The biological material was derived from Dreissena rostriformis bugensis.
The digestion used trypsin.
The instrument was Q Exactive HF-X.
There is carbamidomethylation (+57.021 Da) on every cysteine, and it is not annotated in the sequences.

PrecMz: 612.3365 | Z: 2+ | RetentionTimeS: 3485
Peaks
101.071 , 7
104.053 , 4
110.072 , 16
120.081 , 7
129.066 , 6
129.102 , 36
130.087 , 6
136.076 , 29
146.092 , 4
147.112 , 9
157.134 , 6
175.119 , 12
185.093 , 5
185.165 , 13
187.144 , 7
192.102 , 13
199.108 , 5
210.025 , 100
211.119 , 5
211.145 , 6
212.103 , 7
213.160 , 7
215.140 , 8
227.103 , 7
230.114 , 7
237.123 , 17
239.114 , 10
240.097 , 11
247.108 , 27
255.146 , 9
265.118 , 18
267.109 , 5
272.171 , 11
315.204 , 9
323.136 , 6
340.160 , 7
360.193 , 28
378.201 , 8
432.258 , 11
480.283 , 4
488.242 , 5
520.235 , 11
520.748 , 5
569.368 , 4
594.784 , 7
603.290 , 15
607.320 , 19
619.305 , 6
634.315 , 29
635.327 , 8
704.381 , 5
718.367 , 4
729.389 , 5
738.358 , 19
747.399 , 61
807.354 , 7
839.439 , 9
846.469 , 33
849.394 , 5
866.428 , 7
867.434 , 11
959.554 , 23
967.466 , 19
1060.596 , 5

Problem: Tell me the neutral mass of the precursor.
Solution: Mass (neutral) 1222.658 Da, computed as (m/z − 1.00728) × 2.

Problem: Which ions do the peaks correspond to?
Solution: y1 +K = 147.112 | y3 +RE = 432.258 | y5 +SD = 634.315 | y6 +I = 747.399 | y7 +V = 846.469 | y8 +L = 959.554 | y8 2+ = 480.283 | y9 +T = 1060.596 | b2 +YT = 265.118 | b3 +L = 378.201 | y1-H2O = 129.102 | y1-NH3 = 130.087 | y6-H2O = 729.389 | b2-H2O = 247.108 | b3-H2O = 360.193 | a2 = 237.123 | Y immonium = 136.076

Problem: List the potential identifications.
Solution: YTLVISDREK
Probability: 0.99
Runners-up: n/a

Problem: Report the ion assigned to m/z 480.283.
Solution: The peak at m/z 480.283 is y8 2+: the last 8 residues (LVISDREK), charge 2+.